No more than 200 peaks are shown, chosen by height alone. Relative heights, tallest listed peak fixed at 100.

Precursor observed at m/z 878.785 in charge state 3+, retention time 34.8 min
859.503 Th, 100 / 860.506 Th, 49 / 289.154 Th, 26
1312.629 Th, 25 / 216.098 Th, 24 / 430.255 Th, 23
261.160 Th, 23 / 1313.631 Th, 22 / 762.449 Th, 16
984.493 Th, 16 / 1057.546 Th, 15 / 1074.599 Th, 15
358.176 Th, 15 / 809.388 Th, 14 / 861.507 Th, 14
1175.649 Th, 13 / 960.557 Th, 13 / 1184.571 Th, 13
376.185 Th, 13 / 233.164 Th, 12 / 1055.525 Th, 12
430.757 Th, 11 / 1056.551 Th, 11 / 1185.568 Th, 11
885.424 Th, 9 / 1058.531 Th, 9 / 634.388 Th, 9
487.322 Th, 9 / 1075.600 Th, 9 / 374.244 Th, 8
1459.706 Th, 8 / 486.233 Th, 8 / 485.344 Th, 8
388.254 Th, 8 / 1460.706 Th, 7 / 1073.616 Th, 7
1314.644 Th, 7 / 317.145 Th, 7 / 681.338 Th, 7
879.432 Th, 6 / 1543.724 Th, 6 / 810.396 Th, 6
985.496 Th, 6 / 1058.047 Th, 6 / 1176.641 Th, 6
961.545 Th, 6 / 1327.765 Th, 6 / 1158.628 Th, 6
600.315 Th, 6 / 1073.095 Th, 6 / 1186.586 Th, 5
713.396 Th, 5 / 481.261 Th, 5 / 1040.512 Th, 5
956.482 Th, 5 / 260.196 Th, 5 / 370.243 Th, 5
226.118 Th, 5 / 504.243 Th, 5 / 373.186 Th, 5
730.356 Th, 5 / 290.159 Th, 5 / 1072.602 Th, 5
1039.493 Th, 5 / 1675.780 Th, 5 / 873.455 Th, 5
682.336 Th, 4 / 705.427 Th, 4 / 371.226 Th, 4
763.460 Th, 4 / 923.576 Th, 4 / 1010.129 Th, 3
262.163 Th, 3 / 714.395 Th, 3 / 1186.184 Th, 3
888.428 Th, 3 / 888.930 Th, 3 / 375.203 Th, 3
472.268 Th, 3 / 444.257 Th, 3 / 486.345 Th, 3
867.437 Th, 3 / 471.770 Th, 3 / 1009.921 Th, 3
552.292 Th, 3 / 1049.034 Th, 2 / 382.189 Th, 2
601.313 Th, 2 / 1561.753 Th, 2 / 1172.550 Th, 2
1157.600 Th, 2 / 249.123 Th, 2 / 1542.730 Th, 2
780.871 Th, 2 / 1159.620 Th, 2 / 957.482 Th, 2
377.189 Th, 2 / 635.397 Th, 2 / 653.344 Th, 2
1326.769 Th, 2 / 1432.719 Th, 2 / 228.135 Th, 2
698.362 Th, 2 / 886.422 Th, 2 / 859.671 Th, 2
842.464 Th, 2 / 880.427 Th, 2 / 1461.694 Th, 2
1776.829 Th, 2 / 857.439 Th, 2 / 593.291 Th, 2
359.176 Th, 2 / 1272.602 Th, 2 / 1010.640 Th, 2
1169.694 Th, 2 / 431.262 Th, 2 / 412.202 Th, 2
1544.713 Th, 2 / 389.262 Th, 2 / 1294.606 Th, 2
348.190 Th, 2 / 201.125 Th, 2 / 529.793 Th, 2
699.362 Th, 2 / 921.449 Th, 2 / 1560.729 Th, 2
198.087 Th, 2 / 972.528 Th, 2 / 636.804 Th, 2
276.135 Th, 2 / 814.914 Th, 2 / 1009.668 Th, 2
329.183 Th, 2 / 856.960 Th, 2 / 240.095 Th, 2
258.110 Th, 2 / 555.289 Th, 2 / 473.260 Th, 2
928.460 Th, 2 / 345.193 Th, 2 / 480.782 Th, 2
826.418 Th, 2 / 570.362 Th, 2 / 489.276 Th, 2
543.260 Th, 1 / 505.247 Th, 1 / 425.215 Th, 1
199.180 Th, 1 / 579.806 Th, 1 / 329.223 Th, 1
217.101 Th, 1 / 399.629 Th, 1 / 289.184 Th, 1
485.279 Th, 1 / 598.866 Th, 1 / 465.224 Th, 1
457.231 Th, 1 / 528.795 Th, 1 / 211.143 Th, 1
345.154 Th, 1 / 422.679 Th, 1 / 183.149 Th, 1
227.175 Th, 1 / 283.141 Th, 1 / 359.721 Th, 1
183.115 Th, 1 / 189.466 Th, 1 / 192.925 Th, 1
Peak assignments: 260.196 y2, 388.254 y3, 487.322 y4, 634.388 y5, 705.427 y6, 762.449 y7, 859.503 y8, 430.255 y8++, 960.557 y9, 480.782 y9++, 1074.599 y10, 1175.649 y11, 289.154 b2, 376.185 b3, 504.243 b4, 885.424 b7, 984.493 b8, 1055.525 b9, 1184.571 b10, 1312.629 b11, 1459.706 b12, 730.356 b12++, 1560.729 b13, 780.871 b13++, 888.428 b15++, 370.243 y3-H2O, 371.226 y3-NH3, 471.770 y9-H2O++, 472.268 y9-NH3++, 528.795 y10-H2O++, 579.806 y11-NH3++, 653.344 y12-NH3++, 1057.546 y19-NH3++, 358.176 b3-H2O, 486.233 b4-H2O, 1294.606 b11-H2O, 1542.730 b13-H2O, 1543.724 b13-NH3, 261.160 a2, 348.190 a3, 198.087 internal SQ-H2O, 201.125 internal LS, 216.098 internal SQ, 226.118 internal QP, 228.135 internal VQ, 240.095 internal EQ-H2O, 249.123 internal FT, 258.110 internal EQ, 276.135 internal QF, 317.145 internal TNT, 329.183 internal LSQ, 373.186 internal QPF, 375.203 internal FVQ, 382.189 internal PFH, 552.292 internal PFHVA, 600.315 internal PGAFVQ, 681.338 internal PFHVAE, 217.101 internal SQ M+1, 262.163 a2 M+1, 290.159 b2 M+1, 359.176 b3-H2O M+1, 377.189 b3 M+1, 389.262 y3 M+1, 430.757 y8++ M+1, 431.262 y8++ M+2, 505.247 b4 M+1, 682.336 internal PFHVAE M+1, 860.506 y8 M+1, 861.507 y8 M+2, 886.422 b7 M+1, 888.930 b15++ M+1, 985.496 b8 M+1, 1058.047 y19-NH3++ M+1, 1075.600 y10 M+1, 1185.568 b10 M+1, 1313.631 b11 M+1, 1314.644 b11 M+2, 1460.706 b12 M+1
Peptide matches:
- [+27.9949]-FLSQPFHVAEQFTNTPGAFVQLK, favoured, 80%

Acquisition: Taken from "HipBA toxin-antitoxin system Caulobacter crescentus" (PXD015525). This sample is of Caulobacter vibrioides NA1000 origin. The study examines three hipBA toxin-antitoxin modules in Caulobacter crescentus and their role in antibiotic persistence and phosphorylation of aminoacyl-tRNA synthetases. These runs are an initial phosphoproteome of unstressed wild-type NA1000 in exponential growth, analysed as strong cation exchange fractions enriched for phosphopeptides. Experimental condition: strain: NA1000; material: cells; genotype: wild type; time: exponential phase; medium: PYE; extract: SCX fraction, IMAC phosphopeptide enrichment. Proteolysis: trypsin. Note that the data were acquired on Q Exactive with HCD fragmentation.